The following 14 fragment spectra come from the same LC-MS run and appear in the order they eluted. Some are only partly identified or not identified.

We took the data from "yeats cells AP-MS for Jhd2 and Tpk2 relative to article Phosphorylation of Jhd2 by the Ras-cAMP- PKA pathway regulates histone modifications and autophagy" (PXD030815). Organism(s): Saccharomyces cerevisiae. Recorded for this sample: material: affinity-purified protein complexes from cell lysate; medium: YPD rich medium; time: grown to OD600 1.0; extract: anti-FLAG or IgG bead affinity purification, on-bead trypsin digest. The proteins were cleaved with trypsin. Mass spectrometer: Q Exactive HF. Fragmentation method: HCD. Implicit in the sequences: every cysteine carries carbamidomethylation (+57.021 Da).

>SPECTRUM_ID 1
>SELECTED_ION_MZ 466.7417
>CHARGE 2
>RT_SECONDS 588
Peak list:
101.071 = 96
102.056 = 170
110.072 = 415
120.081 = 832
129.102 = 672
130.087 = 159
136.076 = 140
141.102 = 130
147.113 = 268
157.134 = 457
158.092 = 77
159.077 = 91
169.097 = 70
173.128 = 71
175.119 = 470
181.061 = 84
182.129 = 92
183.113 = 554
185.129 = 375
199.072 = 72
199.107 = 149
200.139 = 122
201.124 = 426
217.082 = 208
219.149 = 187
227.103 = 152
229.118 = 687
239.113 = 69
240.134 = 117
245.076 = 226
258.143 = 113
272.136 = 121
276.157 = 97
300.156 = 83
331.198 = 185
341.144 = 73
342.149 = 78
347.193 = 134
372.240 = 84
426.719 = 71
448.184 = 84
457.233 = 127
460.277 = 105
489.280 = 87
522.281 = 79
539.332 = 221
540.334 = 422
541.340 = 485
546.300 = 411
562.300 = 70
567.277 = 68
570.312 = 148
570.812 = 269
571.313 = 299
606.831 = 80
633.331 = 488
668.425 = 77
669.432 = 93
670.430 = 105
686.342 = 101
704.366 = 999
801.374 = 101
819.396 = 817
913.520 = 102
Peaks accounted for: y1 +R 175.119 | y4 +SIN 489.280 | y5 +G 546.300 | y6 +S 633.331 | y7 +A 704.366 | y8 +D 819.396 | b2 +ID 229.118 | b3 +A 300.156 | y1-NH3 158.092 | y2-NH3 272.136 | a2 201.124 | internal-GSI-H2O 240.134 | internal-GSI 258.143
Peptide candidates: {"IDASGSINR": "very high"}
PTMs: none
Elemental formula: C37H65N13O15
Precursor error: -3.7 ppm
Intensity explained: 34%
Specificity: one end was not made by the enzyme

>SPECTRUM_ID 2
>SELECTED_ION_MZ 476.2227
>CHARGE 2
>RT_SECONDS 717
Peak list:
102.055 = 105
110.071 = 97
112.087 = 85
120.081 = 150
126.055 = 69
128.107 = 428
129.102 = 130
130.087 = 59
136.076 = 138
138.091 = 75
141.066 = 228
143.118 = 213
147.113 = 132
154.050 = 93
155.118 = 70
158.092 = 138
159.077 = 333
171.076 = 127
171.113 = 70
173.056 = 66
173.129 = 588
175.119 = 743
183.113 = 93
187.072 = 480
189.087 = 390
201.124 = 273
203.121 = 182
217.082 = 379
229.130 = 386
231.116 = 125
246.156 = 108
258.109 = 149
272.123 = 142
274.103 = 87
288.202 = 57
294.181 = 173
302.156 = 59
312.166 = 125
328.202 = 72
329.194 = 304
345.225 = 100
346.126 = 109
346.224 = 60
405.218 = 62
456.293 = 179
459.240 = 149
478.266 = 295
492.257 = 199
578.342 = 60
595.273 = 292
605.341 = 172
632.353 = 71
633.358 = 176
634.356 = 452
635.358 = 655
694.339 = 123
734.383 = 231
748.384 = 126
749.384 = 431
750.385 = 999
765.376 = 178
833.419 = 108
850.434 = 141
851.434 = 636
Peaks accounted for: y1 +K 147.113 | y2 +F 294.181 | y5 +GDE 595.273 | y6 +V 694.339 | y7 +A 765.376 | b2 +GE 187.072 | b3 +A 258.109 | y1-H2O 129.102 | y1-NH3 130.087 | a2 159.077 | Imm-E 102.055 | Imm-F 120.081
Peptide candidates: {"GEAVGDEFK": "moderate"}

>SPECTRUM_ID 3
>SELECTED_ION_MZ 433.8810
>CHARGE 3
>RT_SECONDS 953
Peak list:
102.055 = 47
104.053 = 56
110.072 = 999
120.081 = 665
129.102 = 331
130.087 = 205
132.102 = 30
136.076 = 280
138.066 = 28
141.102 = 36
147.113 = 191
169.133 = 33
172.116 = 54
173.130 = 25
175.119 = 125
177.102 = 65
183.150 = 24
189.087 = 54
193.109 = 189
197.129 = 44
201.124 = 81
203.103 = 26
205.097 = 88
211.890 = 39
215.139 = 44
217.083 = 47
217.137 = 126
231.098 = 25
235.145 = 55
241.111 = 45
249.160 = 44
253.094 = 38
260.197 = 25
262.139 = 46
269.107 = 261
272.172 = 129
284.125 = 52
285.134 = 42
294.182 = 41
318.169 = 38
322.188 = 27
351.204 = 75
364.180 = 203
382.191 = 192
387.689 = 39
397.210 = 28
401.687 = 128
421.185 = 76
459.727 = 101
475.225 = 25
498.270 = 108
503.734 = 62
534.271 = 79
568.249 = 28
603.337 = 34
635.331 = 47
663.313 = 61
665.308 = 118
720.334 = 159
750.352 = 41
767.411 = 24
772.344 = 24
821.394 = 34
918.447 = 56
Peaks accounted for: y1 +K 147.113 | y2 +F 294.182 | y3 +G 351.204 | y4 +F 498.270 | y5 +H 635.331 | y5(2+) 318.169 | y6 +D 750.352 | y7 +A 821.394 | y8 +P 918.447 | y8(2+) 459.727 | b2 +HM 269.107 | b3 +L 382.191 | b6 +PAD 665.308 | b7(2+) +H 401.687 | b8(2+) +F 475.225 | b9(2+) +G 503.734 | y1-H2O 129.102 | y1-NH3 130.087 | b3-H2O 364.180 | a2 241.111 | internal-FG-CO 177.102 | internal-FG 205.097 | internal-DH 253.094 | internal-PAD 284.125 | internal-HF 285.134 | internal-LPAD 397.210 | internal-PADH 421.185 | internal-PADHF 568.249 | Imm-M 104.053 | Imm-H 110.072 | Imm-F 120.081
Peptide candidates: {"HMLPADHFGFK": "very high"}
PTMs: none
Elemental formula: C61H86N16O14S
Precursor error: -1.4 ppm
Intensity explained: 68%
Protein's organism: Saccharomyces cerevisiae
Specificity: one end was not made by the enzyme

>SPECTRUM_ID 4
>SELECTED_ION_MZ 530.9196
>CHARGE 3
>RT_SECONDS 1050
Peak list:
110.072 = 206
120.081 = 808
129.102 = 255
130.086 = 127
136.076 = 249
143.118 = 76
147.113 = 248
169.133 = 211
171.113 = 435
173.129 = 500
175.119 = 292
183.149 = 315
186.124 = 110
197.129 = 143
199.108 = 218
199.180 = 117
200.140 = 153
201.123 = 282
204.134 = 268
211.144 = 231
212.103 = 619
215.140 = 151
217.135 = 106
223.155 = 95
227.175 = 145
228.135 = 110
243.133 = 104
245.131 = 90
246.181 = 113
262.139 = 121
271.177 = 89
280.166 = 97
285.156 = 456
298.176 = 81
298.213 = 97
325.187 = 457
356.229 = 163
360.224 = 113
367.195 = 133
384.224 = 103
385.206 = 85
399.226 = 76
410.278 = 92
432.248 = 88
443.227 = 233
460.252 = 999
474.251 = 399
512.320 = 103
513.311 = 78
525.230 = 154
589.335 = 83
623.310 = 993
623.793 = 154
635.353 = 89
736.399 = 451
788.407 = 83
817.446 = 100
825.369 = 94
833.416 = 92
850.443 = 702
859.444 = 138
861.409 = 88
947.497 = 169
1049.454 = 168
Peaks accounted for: y1 +K 147.113 | y2 +G 204.134 | y3 +Y 367.195 | y7 825.369 | y9 +SH 1049.454 | y9(2+) 525.230 | b2 +FP 245.131 | b4 +TP 443.227 | y1-H2O 129.102 | y1-NH3 130.086 | y2-H2O 186.124 | a2 217.135 | internal-TPV-H2O 280.166 | internal-TPV 298.176 | internal-TPVS 385.206 | Imm-H 110.072 | Imm-F 120.081 | Imm-Y 136.076
Peptide candidates: {"FPTPVSHN[+0.9840]DDLYGK": "high"}
PTMs: deamidation on N8
Elemental formula: C72H103N17O24
Precursor error: +0.5 ppm
Intensity explained: 24%
Protein's organism: Saccharomyces cerevisiae

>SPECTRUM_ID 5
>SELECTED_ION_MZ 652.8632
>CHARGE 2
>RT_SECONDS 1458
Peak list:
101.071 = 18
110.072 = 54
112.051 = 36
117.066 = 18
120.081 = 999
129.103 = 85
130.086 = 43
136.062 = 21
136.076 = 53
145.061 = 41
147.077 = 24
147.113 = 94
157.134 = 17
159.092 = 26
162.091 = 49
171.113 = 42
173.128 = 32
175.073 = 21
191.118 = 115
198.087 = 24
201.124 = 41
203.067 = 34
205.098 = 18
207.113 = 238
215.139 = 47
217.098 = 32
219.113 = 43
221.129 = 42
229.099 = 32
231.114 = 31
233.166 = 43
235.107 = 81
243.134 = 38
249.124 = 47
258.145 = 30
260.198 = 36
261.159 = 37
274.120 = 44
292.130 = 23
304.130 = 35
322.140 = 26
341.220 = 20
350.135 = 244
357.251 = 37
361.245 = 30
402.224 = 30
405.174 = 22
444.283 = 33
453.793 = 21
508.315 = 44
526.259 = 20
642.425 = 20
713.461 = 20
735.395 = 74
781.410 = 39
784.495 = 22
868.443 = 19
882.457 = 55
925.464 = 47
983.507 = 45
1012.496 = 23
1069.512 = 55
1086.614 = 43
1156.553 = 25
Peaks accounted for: y1 +K 147.113 | y2 +I 260.198 | y3 +P 357.251 | y4 +S 444.283 | y6 +VV 642.425 | y7 +A 713.461 | y8 +A 784.495 | y12 1086.614 | b2 +AF 219.113 | y1-H2O 129.103 | y1-NH3 130.086 | a2 191.118 | internal-FGS-H2O 274.120 | internal-FGS 292.130 | internal-AAVV 341.220 | Imm-F 120.081
Peptide candidates: {"AFGSGTAAVVSPIK": "high"}
PTMs: none
Elemental formula: C59H97N15O18
Precursor error: -1.3 ppm
Intensity explained: 44%
Protein's organism: Saccharomyces cerevisiae
Specificity: one end was not made by the enzyme

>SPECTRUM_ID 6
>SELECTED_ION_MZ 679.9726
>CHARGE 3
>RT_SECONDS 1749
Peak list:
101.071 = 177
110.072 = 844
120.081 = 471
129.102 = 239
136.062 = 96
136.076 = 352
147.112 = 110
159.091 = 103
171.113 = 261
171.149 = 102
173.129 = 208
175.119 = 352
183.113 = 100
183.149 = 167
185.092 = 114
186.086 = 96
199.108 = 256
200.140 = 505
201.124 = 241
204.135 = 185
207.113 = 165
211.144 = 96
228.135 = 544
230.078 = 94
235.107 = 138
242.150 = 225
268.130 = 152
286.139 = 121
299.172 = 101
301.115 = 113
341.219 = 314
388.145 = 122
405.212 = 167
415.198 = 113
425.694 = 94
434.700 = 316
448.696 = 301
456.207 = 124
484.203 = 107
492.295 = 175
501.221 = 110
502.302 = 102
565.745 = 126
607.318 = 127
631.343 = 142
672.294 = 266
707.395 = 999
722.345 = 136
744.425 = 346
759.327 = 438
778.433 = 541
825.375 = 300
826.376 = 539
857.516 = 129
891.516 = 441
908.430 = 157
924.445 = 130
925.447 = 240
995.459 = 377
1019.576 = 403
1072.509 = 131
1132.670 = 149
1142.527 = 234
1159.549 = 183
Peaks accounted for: y1 +R 175.119 | y4 +FVA 492.295 | y5 +D 607.318 | y6 +D 722.345 | y7 +W 908.430 | y8 +S 995.459 | y9 +F 1142.527 | b6 672.294 | b7 +S 759.327 | b8(2+) +H 448.696 | b10(2+) +FS 565.745 | Imm-H 110.072 | Imm-F 120.081 | Imm-W 159.091
Peptide candidates: {"RPESSDSHFSWDDFVAR": "very high"}
PTMs: none
Elemental formula: C89H124N26O30
Precursor error: -0.8 ppm
Intensity explained: 27%
Protein's organism: Saccharomyces cerevisiae
Specificity: one end was not made by the enzyme

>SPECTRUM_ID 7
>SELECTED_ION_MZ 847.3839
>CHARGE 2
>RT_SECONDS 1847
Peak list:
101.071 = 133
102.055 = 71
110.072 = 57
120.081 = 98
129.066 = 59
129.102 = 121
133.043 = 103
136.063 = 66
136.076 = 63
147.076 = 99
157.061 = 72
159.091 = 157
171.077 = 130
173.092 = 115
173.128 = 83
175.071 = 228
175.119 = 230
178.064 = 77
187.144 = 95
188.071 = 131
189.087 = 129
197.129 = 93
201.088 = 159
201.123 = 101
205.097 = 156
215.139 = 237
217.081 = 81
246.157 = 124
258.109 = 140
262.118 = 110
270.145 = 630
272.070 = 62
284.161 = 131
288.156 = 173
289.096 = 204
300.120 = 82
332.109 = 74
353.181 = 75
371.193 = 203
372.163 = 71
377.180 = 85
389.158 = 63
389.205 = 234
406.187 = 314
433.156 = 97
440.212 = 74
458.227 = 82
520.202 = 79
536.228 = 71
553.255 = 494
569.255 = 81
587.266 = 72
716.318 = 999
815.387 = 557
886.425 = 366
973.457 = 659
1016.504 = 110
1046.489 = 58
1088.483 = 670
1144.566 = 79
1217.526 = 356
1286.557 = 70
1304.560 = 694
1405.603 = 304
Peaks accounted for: y1 +W 205.097 | y2 +G 262.118 | b2 +AE 201.088 | b3 +G 258.109 | b5 +FD 520.202 | b10 1016.504 | b11 +Q 1144.566 | a2 173.092 | Imm-Q 101.071 | Imm-E 102.055 | Imm-F 120.081 | Imm-C(cam) 133.043 | Imm-W 159.091
Peptide candidates: {"AEGFDKPTGIQCQGW": "high"}
PTMs: only the fixed ones
Elemental formula: C74H108N20O24S
Precursor error: -2.0 ppm
Intensity explained: 13%
Protein's organism: Saccharomyces cerevisiae
Specificity: one end was not made by the enzyme

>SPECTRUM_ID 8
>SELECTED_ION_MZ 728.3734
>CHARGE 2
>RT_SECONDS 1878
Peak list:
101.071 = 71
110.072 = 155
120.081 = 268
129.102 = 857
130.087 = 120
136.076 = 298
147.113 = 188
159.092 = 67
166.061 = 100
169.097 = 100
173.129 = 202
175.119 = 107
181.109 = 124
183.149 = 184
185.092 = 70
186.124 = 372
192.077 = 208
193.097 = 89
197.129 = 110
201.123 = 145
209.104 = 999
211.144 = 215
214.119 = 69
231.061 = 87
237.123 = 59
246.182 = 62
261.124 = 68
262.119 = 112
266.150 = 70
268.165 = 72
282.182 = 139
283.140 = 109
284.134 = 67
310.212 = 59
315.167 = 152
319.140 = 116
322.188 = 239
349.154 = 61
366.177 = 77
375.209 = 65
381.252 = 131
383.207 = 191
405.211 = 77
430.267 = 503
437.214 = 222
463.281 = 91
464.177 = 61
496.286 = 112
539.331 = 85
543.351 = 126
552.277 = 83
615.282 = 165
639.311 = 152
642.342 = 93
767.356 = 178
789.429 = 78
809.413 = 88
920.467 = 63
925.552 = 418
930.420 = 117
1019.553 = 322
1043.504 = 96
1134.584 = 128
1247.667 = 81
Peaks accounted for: y1 +K 147.113 | y2 +V 246.182 | y4 +PS 430.267 | y5 +L 543.351 | y8 +PWV 925.552 | y8(2+) 463.281 | b2 +DD 231.061 | y1-H2O 129.102 | y1-NH3 130.087 | Imm-W 159.092
Peptide candidates: {"DDN[+0.9840]GKPWVLPSVK": "moderate"}

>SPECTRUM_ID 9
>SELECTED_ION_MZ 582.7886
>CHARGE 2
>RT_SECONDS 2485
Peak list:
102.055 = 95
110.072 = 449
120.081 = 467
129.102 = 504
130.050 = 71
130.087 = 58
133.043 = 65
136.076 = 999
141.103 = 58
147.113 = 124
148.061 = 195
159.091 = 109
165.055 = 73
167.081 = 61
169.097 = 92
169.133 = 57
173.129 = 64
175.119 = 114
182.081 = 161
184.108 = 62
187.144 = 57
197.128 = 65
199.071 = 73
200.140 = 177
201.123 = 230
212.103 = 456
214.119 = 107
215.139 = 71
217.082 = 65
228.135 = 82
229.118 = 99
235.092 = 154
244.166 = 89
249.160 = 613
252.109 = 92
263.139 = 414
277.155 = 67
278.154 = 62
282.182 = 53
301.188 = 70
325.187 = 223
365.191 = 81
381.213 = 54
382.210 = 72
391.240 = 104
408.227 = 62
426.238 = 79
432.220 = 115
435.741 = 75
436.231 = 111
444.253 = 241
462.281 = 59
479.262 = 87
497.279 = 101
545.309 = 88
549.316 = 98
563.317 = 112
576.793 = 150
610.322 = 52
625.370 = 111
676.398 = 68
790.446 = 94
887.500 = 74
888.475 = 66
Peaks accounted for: y1 +Y 182.081 | b2 +NH 252.109 | b3 +I 365.191 | b4 +A 436.231 | b5 +L 549.316 | Imm-H 110.072 | Imm-F 120.081 | Imm-Y 136.076
Peptide candidates: {"NHIALFDTAY": "low"}

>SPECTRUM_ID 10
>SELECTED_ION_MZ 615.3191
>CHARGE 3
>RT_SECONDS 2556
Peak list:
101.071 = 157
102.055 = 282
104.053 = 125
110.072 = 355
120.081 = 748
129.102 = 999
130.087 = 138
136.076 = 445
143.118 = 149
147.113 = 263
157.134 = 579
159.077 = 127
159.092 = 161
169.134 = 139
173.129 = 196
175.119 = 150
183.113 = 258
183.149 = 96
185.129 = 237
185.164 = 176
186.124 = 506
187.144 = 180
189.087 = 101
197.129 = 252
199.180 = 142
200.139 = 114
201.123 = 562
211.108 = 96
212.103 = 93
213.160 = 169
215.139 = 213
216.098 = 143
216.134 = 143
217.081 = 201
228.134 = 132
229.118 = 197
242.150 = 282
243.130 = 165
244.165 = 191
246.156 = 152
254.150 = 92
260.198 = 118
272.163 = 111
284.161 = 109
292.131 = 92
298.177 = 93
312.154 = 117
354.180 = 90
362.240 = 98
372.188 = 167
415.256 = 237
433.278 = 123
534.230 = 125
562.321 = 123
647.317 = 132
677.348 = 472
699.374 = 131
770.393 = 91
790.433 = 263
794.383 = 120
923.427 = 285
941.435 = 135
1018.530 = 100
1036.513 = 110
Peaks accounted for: y1 +K 147.113 | y3 +SK 362.240 | y4 +A 433.278 | y5 +E 562.321 | y6 +D 677.348 | y7 +I 790.433 | b2 +EV 229.118 | b8 941.435 | y1-H2O 129.102 | y1-NH3 130.087 | b2-H2O 211.108 | b5-H2O 534.230 | b6-H2O 647.317 | b7-H2O 794.383 | b8-H2O 923.427 | b9-H2O 1036.513 | a1 102.055 | a2 201.123 | Imm-H 110.072 | Imm-F 120.081
Peptide candidates: {"EVEGHLFEIIDEASKK": "very high"}
PTMs: none
Elemental formula: C82H130N20O28
Precursor error: -0.5 ppm
Intensity explained: 42%
Protein's organism: Saccharomyces cerevisiae
Specificity: one end was not made by the enzyme

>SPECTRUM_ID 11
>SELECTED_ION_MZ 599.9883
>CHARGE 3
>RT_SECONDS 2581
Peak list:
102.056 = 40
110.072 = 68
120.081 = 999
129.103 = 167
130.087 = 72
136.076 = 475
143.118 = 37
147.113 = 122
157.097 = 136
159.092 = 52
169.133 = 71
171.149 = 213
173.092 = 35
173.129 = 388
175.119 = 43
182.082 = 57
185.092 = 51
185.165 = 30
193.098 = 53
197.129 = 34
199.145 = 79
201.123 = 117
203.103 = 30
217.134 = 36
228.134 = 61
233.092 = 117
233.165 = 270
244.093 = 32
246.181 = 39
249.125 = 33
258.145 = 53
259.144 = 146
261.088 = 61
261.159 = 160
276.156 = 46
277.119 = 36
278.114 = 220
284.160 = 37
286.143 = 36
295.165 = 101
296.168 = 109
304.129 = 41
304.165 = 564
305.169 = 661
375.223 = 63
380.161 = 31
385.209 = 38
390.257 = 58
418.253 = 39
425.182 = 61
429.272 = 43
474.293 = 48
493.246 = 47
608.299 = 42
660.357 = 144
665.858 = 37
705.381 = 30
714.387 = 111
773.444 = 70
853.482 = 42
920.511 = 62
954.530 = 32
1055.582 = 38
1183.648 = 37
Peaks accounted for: y1 +R 175.119 | y7 853.482 | y8 +T 954.530 | y9 +T 1055.582 | y11 +GA 1183.648 | y12(2+) +F 665.858 | y13(2+) +P 714.387 | b2 +VV 199.145 | y13-H2O(2+) 705.381 | a2 171.149 | Imm-H 110.072 | Imm-F 120.081
Peptide candidates: {"VVGDPFGATTHTDLVLR": "high"}
PTMs: none
Elemental formula: C80H128N22O25
Precursor error: +0.5 ppm
Intensity explained: 24%
Protein's organism: Saccharomyces cerevisiae
Specificity: one end was not made by the enzyme

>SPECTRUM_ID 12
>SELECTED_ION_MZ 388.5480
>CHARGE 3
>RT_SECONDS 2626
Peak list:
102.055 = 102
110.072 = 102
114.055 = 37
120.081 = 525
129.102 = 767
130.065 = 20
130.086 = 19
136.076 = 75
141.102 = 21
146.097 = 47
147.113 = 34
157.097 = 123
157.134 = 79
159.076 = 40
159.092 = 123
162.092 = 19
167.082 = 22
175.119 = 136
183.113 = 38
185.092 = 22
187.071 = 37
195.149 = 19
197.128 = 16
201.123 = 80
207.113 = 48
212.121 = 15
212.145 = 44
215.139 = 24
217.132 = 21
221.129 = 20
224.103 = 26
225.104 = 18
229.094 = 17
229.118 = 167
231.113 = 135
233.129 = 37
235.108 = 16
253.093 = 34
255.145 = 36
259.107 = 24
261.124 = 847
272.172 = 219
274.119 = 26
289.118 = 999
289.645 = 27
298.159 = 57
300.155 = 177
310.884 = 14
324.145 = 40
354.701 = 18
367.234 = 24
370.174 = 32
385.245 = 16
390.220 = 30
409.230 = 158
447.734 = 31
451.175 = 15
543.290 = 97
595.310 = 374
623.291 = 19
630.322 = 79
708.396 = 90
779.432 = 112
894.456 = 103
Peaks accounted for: y1 +R 175.119 | y2 +P 272.172 | y3 +H 409.230 | y4 +W 595.310 | y4(2+) 298.159 | y5 +I 708.396 | y5(2+) 354.701 | y6 +A 779.432 | y6(2+) 390.220 | y7 +D 894.456 | y7(2+) 447.734 | b2 +GV 157.097 | y2-NH3 255.145 | y4-NH3(2+) 289.645 | a2 129.102 | internal-LDA 300.155 | Imm-H 110.072 | Imm-W 159.092
Peptide candidates: {"GVLDAIWHPR": "very high"}
PTMs: none
Elemental formula: C54H82N16O13
Precursor error: -2.2 ppm
Intensity explained: 40%
Protein's organism: Saccharomyces cerevisiae
Specificity: one end was not made by the enzyme

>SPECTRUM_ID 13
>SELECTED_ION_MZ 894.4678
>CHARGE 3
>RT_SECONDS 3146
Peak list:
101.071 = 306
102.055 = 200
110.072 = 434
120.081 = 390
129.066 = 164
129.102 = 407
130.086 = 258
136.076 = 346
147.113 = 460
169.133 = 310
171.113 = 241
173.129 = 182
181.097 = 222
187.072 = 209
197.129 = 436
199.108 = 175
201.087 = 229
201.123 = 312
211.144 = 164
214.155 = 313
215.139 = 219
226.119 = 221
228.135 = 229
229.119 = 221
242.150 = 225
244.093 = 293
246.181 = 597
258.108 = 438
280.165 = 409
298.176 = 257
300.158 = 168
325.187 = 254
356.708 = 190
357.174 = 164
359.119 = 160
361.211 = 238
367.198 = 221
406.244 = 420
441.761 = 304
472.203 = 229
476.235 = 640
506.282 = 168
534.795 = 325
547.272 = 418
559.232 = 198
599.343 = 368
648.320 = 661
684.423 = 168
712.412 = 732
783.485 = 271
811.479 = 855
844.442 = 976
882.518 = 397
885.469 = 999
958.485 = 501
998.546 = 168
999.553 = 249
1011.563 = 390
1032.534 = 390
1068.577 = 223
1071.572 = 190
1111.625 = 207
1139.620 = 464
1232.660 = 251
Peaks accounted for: y1 +K 147.113 | y2 +V 246.181 | y3 +D 361.211 | y4 +N[+0.9840] 476.235 | y5 +A 547.272 | y6 +T 648.320 | y8 +PV 844.442 | y9 +N 958.485 | y10 +L 1071.572 | b6 712.412 | b6(2+) 356.708 | b7 +V 811.479 | b7(2+) 406.244 | b8 +A 882.518 | b8(2+) 441.761 | b9 +E 1011.563 | b9(2+) 506.282 | b10 +G 1068.577 | b10(2+) 534.795 | b11 +A 1139.620 | y1-H2O 129.102 | y1-NH3 130.086 | a7 783.485 | a11 1111.625 | internal-GA 129.066 | internal-PV-CO 169.133 | internal-VA 171.113 | internal-VT-CO 173.129 | internal-EG 187.072 | internal-PV 197.129 | internal-AE 201.087 | internal-VT 201.123 | internal-QL-CO 214.155 | internal-TI 215.139 | internal-LN 228.135 | internal-LD 229.119 | internal-QL 242.150 | internal-DQ 244.093 | internal-AEG 258.108 | internal-PVT-H2O 280.165 | internal-PVT 298.176 | internal-VAE 300.158 | internal-LNP 325.187 | internal-DQL 357.174 | internal-DDQ 359.119 | internal-LDDQ 472.203 | Imm-Q 101.071 | Imm-E 102.055
Peptide candidates: {"RNNTIIVAEGALDDQLNPVTAN[+0.9840]DVK": "high"}
PTMs: deamidation on N22
Elemental formula: C113H189N33O42
Precursor error: +5.5 ppm
Intensity explained: 77%
Protein's organism: Saccharomyces cerevisiae

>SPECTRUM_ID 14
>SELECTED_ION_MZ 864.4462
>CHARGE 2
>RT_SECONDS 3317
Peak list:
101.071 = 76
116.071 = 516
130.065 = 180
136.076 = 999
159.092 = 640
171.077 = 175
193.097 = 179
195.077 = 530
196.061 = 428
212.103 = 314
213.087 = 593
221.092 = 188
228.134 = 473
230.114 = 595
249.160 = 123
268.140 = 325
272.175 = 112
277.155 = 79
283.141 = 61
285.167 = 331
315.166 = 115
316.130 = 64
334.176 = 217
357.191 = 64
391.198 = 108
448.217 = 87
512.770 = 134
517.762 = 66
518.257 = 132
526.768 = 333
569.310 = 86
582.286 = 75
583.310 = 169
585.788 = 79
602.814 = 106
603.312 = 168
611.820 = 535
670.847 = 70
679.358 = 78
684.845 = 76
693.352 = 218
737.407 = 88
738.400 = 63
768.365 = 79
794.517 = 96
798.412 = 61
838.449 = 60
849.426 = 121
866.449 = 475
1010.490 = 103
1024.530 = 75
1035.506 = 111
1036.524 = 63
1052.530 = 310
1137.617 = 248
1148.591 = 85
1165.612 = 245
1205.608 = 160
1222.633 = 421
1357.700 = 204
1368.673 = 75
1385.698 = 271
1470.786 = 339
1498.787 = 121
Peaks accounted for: y1 +P 116.071 | y2 +N 230.114 | b2 +QR 285.167 | b7 737.407 | b8 +E 866.449 | b9 +W 1052.530 | b9(2+) 526.768 | b10 +I 1165.612 | b10(2+) 583.310 | b11 +G 1222.633 | b11(2+) 611.820 | b12 +Y 1385.698 | b12(2+) 693.352 | b13 +I 1498.787 | y2-H2O 212.103 | y2-NH3 213.087 | b2-NH3 268.140 | b8-NH3 849.426 | b9-NH3 1035.506 | b9-H2O(2+) 517.762 | b9-NH3(2+) 518.257 | b10-NH3 1148.591 | b11-NH3 1205.608 | b11-H2O(2+) 602.814 | b11-NH3(2+) 603.312 | b12-NH3 1368.673 | b12-NH3(2+) 684.845 | a1 101.071 | a8 838.449 | a9 1024.530 | a10 1137.617 | a12 1357.700 | a13 1470.786 | internal-GY-CO 193.097 | internal-GY 221.092 | internal-IN 228.134 | internal-YI-CO 249.160 | internal-YI 277.155 | internal-PGQ 283.141 | internal-EW 316.130 | internal-IGY 334.176 | internal-WIG 357.191 | internal-YIN 391.198 | internal-GYIN 448.217 | internal-PGQGLE 582.286 | Imm-Y 136.076 | Imm-W 159.092
Peptide candidates: {"QRPGQGLEWIGYINP": "very high"}
PTMs: none
Elemental formula: C79H118N22O22
Precursor error: -0.7 ppm
Intensity explained: 82%
Specificity: one end was not made by the enzyme